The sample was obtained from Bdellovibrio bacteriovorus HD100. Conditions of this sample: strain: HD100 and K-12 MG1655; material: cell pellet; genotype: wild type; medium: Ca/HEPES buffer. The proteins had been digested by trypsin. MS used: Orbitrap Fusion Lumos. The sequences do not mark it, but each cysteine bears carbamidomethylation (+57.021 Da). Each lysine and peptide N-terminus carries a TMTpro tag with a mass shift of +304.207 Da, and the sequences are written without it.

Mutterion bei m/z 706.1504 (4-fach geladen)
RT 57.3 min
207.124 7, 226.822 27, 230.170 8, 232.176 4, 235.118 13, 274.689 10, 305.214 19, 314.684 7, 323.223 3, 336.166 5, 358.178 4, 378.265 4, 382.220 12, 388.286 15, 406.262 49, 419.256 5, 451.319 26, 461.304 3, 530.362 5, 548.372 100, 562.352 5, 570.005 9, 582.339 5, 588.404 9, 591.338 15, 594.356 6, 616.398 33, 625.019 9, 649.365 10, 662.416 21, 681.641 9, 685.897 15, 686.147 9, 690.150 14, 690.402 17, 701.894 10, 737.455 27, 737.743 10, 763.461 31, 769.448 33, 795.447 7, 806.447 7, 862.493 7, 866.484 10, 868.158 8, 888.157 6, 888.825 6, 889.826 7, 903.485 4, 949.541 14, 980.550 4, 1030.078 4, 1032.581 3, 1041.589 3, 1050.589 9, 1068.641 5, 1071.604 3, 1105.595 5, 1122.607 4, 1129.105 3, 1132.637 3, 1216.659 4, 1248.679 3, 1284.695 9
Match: TPIM(+15.99)VNEKPHTWTNPK
Confidence: 99%
Calculated mass: 2820.5778 Da | Error: -1.9 ppm | Matched intensity: 65% | Backbone bonds with an ion: 11 of 15 | Precursor neutral mass: 2820.572 Da | Residues the ladder does not order: P2-I3, M4-V5, N6-E7, P9-H10
Fragment assignments: internal PH-CO 207.124 | internal PH 235.118 | y2++ 274.689 | cleaved tag 305.214 | internal PHT 336.166 | internal PIM(+15.99) 358.178 | a1 378.265 | b1 406.262 | y1 451.319 | y2-H2O 530.362 | y2 548.372 | internal EK 562.352 | a3 588.404 | b10+++ 591.338 | b3 616.398 | b11+++ 625.019 | y3 662.416 | precursor-CH4SO++++ 690.150 | precursor-CH4SO++++ iso1 690.402 | precursor-NH3++++ 701.894 | y4 763.461 | b8++ 769.448 | y5 949.541 | y11++ 980.550 | y6-H2O 1032.581 | b7-CH4SO 1041.589 | y6 1050.589 | b7 1105.595 | b14-NH3++ 1129.105 | y8 1284.695